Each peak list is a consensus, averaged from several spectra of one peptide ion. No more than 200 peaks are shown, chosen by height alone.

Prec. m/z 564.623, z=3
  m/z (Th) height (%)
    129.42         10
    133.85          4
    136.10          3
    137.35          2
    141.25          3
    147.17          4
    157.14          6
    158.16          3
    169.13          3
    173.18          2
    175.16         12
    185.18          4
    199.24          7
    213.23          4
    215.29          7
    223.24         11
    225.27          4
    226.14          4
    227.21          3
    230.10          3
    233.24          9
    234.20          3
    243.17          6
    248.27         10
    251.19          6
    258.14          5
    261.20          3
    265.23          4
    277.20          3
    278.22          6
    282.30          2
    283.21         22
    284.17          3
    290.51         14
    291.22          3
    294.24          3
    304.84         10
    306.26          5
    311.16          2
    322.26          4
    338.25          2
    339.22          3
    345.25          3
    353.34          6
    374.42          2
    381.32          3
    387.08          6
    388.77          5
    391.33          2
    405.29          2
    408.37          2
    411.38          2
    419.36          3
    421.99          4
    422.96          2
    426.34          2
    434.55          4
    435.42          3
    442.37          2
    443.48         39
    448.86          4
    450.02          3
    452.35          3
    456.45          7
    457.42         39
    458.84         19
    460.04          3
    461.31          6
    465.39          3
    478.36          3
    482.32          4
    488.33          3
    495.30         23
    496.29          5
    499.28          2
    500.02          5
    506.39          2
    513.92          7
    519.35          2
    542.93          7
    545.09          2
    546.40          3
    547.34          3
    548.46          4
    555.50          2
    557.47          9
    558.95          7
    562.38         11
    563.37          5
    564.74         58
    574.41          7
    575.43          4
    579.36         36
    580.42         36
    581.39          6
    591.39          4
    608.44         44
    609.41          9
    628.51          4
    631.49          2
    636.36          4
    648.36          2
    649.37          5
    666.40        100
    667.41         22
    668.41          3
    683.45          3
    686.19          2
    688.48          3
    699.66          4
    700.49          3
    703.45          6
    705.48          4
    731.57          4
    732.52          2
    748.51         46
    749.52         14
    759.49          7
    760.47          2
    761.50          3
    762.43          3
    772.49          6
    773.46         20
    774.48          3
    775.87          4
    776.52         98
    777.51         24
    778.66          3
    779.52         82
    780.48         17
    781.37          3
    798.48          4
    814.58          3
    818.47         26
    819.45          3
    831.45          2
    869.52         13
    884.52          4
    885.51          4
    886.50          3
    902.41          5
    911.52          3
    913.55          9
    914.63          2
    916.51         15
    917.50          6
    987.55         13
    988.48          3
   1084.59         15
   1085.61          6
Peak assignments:
- y(1) +R, 175.16
- y(2) +F, 322.26
- y(3) +C[+57.0215], 482.32
- y(4) +P, 579.36
- y(4)++, 290.51
- y(5) +S, 666.40
- y(6) +I, 779.52
- y(7) +H, 916.51
- y(7)++, 458.84
- y(8) +A, 987.55
- y(9) +P, 1084.59
- b(2) +RH, 294.24
- b(3) +S, 381.32
- b(4) +N, 495.30
- b(4)++, 248.27
- b(5) +I, 608.44
- b(5)++, 304.84
- b(6) +P, 705.48
- b(7) +A, 776.52
- b(8) +H, 913.55
- b(8)++, 457.42
- b(10)++ +IS, 557.47
- y(4)-NH3, 562.38
- a(5), 580.42
- b(4) iso1, 496.29
- y(4)-NH3 iso1, 563.37
- b(5) iso1, 609.41
- y(5) iso1, 667.41
- b(7) iso1, 777.51
- y(6) iso1, 780.48
- b(8) iso1, 914.63
- y(7) iso1, 917.50
- y(8) iso1, 988.48
- y(9) iso1, 1085.61
Best hit: RHSNIPAHISPC[+57.0215]FR
Conf.: firm
Alternatives: none in contention
PTMs: carbamidomethylation on C12
Chemical formula: C73H114N26O19S
Theoretical neutral mass: 1690.8474 Da
Matched intensity: 52%
Cleavages seen: 12 of 13
From protein: Small ribosomal subunit protein uS17 (RPS11, P25460)
Protein positions: 104-117
Order taken from the database: R1-H2

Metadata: Sample species: Zea mays. Fragmentation | HCD. Fragment m/z values are accurate only to about 0.5.